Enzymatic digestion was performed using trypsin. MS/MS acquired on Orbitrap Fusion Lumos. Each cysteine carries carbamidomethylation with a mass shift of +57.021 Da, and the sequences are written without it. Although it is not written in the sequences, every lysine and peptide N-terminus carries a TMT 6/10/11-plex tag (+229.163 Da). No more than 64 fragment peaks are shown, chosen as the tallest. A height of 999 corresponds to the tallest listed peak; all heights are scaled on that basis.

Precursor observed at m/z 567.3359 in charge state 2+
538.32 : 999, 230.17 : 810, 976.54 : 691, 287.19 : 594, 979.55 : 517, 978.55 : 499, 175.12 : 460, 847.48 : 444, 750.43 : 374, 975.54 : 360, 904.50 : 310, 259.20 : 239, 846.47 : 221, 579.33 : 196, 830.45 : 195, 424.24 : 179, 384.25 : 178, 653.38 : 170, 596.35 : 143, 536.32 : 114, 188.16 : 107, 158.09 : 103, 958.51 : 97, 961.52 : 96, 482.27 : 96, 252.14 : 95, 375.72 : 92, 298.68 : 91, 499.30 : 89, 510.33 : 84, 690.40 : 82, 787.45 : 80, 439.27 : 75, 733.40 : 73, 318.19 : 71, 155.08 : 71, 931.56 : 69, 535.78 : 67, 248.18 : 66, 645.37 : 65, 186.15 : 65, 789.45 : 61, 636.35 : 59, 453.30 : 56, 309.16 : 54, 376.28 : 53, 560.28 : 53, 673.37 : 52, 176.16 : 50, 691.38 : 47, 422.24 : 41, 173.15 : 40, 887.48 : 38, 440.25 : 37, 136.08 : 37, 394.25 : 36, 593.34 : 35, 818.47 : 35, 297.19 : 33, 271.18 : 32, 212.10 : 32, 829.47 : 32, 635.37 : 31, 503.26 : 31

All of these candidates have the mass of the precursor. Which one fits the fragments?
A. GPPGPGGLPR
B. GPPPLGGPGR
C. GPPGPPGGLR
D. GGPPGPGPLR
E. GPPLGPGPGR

Candidate C. How many b and y ions does each candidate match? 13 for A, 8 for B, 15 for C, 8 for D and 8 for E.

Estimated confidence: confident
Peak labels:
mz,ion
175.12,y1
499.30,y5
596.35,y6
298.68,y6++
653.38,y7
750.43,y8
375.72,y8++
847.48,y9
424.24,y9++
287.19,b1
384.25,b2
538.32,b4
635.37,b5
789.45,b7
846.47,b8
158.09,y1-NH3
271.18,y2-NH3
482.27,y5-NH3
579.33,y6-NH3
636.35,y7-NH3
733.40,y8-NH3
830.45,y9-NH3
259.20,a1
453.30,a3
510.33,a4
818.47,a8
155.08,internal PG
212.10,internal PGG
252.14,internal PPG
309.16,internal GPPG
422.24,internal PPGGL
503.26,internal PPGPPG
230.17,intact tag